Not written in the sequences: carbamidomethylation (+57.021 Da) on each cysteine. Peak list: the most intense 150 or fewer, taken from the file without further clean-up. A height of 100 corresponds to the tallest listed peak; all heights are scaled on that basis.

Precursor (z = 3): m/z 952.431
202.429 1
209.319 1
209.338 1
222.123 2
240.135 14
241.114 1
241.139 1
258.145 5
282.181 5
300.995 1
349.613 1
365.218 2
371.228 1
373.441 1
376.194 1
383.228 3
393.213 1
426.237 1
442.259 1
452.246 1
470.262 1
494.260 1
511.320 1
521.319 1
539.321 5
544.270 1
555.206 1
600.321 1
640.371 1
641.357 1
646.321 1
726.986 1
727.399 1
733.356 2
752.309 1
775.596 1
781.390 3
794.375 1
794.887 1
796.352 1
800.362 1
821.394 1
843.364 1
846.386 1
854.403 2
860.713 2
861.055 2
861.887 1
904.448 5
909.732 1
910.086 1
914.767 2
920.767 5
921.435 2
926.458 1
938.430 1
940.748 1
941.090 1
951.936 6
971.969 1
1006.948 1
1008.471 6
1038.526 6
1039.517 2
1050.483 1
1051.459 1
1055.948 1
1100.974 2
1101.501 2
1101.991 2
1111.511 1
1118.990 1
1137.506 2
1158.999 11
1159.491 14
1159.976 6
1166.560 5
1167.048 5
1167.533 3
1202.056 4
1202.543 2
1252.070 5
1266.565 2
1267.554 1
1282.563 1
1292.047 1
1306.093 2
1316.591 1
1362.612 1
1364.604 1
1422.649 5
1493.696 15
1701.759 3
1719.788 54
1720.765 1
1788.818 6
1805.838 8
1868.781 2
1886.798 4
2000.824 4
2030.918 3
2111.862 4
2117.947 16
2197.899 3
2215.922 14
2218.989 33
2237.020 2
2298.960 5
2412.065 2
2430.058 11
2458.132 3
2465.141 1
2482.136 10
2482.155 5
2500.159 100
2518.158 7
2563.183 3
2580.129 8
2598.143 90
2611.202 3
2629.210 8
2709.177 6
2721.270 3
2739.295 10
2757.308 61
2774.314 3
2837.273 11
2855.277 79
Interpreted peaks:
  376.194 y3+
  646.321 y6+
  733.356 y7+
  921.435 y9+
  1008.471 y10+
  1137.506 y11+
  1266.565 y12+
  1422.649 y13+
  1493.696 y14+
  1719.788 y16+
  1886.798 y17+
  2000.824 y18+
  2215.922 y20+
  1158.999 y21++
  2430.058 y22+
  2598.143 y24+
  909.732 y25+++
  258.145 b2+
  426.237 b4+
  539.321 b5+
  640.371 b6+
  727.399 b7+
  1362.612 b12+
  1788.818 y17-H3PO4+
  1868.781 y17-H2O+
  2030.918 y19-H3PO4+
  2111.862 y19-NH3+
  1055.948 y19-H2O++
  2117.947 y20-H3PO4+
  2197.899 y20-H2O+
  2218.989 y21-H3PO4+
  2298.960 y21-H2O+
  2412.065 y22-H2O+
  1166.560 y22-H3PO4++
  1202.056 y23-H3PO4++
  2500.159 y24-H3PO4+
  2580.129 y24-H2O+
  2629.210 y25-H3PO4+
  2709.177 y25-H2O+
  240.135 b2-H2O+
  241.114 b2-NH3+
  1038.526 b10-H3PO4+
  1701.759 b15-NH3+
  511.320 a5+
  2855.277 precursor+
  282.181 PAI internal
  383.228 PAIT internal
  470.262 PAITS internal
  241.139 b2-H2O+ isotope
  1159.491 y21++ isotope
Peptide call: KEPAITSQNS(+79.97)PEAREESTSSGNVSNR [95%]
PTMs: phosphorylation on S10
Elemental formula: C110H184N37O50P
Theoretical neutral mass: 2854.2730 Da
Intensity explained: 72%
Protein: Transcription elongation factor A protein 1 (TCEA1, P23193)
Organism: Homo sapiens
Residues the ladder does not order: P3-A4, P11-E12, T18-S19, G21-V23, S24-R26

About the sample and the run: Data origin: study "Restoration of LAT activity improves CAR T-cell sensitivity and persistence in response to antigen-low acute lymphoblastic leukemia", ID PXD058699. Sample species: Homo sapiens. Digested with trypsin. MS/MS acquired on Q Exactive HF-X. Charge deconvolution was applied to those fragments whose charge was readable.